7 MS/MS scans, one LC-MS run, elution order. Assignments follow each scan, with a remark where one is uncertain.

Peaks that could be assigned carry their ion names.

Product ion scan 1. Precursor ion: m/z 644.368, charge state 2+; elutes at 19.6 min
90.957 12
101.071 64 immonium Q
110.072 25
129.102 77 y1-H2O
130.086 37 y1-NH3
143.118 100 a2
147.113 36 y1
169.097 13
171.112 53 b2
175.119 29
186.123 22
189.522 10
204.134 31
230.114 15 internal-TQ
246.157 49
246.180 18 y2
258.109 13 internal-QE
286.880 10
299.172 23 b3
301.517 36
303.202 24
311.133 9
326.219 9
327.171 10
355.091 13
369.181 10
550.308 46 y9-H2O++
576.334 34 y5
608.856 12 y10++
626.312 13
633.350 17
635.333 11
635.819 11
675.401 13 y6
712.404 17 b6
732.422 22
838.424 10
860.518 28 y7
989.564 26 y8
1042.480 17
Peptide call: AVQEK[Carbamidomethyl]VTTQVK [75%]

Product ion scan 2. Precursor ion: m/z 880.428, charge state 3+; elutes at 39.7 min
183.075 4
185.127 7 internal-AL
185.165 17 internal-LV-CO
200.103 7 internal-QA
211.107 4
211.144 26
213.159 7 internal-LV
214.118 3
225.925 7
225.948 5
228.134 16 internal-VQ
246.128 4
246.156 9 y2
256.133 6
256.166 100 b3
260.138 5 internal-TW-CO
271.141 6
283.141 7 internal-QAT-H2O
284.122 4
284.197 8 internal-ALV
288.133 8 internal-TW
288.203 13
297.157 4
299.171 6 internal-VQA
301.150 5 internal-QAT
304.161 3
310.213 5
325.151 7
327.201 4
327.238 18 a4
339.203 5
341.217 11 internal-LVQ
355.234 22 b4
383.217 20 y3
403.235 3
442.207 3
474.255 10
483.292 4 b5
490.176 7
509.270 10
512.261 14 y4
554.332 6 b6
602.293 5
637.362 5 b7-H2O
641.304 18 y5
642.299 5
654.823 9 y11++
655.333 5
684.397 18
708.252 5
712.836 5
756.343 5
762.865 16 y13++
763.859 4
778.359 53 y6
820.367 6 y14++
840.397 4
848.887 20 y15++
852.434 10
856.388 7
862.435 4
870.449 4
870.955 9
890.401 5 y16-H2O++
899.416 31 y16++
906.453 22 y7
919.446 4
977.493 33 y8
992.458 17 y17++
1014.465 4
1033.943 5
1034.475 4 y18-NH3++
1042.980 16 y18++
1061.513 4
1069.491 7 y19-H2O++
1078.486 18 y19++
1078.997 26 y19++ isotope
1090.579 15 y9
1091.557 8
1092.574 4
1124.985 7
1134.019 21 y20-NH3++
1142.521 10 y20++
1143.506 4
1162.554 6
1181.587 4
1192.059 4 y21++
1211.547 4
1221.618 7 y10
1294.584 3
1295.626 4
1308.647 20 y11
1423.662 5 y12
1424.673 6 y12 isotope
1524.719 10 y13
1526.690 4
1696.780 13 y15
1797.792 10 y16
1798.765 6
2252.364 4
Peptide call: AALVQATWTGDTDSMIAKHEEHAR at M+1 [99%]
Molecular formula: C112H176N34O38S

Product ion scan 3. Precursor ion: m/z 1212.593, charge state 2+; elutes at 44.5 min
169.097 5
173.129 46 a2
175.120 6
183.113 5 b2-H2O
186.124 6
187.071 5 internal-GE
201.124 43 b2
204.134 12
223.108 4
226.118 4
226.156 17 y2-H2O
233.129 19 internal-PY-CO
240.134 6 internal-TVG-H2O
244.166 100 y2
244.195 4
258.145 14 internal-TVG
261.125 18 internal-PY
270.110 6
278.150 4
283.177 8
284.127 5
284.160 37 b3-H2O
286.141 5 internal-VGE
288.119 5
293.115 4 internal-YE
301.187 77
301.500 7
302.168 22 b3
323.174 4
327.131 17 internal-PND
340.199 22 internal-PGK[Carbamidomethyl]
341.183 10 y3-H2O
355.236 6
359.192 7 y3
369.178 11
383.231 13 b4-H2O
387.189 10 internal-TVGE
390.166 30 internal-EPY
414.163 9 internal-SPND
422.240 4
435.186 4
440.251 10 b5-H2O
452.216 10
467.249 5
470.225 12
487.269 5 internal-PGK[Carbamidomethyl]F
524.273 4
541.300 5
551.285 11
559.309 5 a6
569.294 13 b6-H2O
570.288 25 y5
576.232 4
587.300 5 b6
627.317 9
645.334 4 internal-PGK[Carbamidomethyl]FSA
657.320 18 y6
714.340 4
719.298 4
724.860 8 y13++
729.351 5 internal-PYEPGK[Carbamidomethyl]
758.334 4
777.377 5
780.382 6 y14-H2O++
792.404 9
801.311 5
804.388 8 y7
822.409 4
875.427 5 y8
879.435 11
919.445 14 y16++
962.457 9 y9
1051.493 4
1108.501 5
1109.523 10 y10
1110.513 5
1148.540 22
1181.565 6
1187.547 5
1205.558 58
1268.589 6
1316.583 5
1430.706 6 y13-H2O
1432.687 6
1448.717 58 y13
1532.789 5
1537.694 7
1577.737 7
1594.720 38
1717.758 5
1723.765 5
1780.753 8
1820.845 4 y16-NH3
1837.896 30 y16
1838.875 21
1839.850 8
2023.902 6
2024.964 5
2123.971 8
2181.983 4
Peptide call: TVTVGEPYEPGK[Carbamidomethyl]FSAFSPNDPK [70%]

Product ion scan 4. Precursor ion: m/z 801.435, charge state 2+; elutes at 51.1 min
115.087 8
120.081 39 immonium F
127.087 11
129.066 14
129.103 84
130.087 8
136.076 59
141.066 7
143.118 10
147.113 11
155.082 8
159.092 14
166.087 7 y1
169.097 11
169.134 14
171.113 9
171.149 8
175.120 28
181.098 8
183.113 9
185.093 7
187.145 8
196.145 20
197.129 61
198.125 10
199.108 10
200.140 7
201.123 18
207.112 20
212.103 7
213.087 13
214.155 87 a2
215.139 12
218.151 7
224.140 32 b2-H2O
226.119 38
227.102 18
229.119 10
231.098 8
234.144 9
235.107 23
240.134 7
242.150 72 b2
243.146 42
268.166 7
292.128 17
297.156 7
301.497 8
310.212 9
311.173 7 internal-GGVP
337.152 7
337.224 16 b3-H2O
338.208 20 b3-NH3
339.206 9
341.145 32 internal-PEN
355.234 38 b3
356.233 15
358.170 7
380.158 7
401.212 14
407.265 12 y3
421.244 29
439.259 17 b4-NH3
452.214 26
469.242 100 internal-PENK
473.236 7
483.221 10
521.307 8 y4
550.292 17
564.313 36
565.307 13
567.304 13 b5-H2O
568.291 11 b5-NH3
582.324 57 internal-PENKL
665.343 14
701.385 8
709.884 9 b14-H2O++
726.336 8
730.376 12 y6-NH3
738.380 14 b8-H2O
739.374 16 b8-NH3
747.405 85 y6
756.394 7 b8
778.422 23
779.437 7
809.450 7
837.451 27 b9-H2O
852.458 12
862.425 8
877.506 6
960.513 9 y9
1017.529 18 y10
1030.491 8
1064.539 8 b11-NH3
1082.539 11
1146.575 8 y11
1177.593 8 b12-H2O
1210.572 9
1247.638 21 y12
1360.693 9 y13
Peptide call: QLITEGGGVPENKLF [99%]
Molecular formula: C72H116N18O23

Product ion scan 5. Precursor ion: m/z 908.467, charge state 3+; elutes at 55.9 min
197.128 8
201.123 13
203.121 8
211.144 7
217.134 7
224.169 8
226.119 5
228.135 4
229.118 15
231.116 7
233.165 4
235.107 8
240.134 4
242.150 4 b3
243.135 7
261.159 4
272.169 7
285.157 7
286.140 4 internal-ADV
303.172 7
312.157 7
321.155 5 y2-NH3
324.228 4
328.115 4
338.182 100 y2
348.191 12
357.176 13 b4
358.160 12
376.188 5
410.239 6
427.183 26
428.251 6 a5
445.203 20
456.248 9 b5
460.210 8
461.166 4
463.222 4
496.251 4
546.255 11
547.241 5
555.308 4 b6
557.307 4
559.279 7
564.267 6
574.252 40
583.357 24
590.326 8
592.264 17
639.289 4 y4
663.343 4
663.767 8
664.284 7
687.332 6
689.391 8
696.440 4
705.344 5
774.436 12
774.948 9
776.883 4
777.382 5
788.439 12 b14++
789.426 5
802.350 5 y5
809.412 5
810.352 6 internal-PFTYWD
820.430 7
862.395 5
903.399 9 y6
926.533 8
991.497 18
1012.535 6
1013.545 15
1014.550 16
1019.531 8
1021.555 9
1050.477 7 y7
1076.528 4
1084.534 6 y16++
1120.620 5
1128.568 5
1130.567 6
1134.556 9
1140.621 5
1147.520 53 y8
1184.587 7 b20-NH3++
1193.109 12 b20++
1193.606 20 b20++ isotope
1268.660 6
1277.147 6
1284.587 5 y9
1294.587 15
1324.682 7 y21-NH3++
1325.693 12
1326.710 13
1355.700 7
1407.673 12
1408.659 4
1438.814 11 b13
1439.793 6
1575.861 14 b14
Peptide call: GLADVVPRPLKYEHPFTYWDYR at M+1 [99%]
Molecular formula: C130H184N32O33

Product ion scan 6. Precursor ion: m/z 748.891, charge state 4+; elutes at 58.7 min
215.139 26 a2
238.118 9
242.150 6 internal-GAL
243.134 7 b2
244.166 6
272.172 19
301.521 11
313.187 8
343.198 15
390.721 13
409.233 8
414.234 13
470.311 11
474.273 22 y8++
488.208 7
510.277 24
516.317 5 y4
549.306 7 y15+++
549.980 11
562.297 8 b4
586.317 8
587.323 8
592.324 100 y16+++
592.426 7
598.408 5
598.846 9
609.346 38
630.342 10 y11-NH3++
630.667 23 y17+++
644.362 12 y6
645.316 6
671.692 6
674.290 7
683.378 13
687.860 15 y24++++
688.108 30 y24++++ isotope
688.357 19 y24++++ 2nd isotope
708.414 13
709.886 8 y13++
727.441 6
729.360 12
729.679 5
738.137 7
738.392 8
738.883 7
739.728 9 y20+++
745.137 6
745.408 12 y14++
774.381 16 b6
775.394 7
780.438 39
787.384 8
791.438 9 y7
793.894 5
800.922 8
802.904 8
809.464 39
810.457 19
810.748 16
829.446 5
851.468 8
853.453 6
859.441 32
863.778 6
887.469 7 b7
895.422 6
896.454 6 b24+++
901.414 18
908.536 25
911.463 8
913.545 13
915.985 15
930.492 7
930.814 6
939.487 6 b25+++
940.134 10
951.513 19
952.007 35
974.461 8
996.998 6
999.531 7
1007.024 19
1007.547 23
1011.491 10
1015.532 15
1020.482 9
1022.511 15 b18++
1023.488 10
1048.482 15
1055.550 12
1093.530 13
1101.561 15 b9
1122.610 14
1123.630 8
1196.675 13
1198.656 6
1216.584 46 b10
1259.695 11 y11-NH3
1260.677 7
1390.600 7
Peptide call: LEYRPDLVDDERAAATLDRFGALVER at M+2 [99%]
Molecular formula: C130H208N38O43

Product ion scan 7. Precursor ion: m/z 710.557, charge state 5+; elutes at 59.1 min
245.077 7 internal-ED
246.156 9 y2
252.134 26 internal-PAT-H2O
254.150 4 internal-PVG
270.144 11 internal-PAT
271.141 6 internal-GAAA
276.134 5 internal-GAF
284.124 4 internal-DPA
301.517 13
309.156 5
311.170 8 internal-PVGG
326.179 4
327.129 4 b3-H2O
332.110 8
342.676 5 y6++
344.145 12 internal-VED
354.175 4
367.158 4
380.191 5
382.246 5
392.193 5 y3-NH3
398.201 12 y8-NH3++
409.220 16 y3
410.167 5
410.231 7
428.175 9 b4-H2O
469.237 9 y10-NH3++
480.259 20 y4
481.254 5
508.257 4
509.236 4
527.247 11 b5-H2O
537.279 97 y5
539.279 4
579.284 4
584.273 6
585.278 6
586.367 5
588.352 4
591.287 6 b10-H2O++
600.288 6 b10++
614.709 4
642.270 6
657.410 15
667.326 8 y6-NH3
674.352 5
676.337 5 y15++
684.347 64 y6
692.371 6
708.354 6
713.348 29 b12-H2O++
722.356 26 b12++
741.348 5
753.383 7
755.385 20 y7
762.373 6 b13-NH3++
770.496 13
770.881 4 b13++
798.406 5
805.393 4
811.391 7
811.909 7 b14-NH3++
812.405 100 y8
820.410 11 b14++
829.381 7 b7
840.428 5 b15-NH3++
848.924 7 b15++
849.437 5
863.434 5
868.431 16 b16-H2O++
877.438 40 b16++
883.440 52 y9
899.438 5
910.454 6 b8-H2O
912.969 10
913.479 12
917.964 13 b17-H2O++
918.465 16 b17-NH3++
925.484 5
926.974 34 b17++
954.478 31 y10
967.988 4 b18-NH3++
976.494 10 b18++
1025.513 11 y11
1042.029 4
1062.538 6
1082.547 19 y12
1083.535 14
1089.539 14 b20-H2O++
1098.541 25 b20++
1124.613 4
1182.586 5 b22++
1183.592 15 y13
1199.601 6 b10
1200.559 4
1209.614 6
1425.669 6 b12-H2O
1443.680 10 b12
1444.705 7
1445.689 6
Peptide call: ESQTVFHVRDPFPVGGVVEDPATGAAAGAFGAYAR at M+2 [99%]
Molecular formula: C159H236N44O49

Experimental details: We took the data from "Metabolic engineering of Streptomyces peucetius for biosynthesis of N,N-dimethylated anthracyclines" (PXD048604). The sample is from Streptomyces peucetius subsp. caesius. Protein cleavage by trypsin. Recorded with HCD fragmentation (instrument: Q Exactive HF).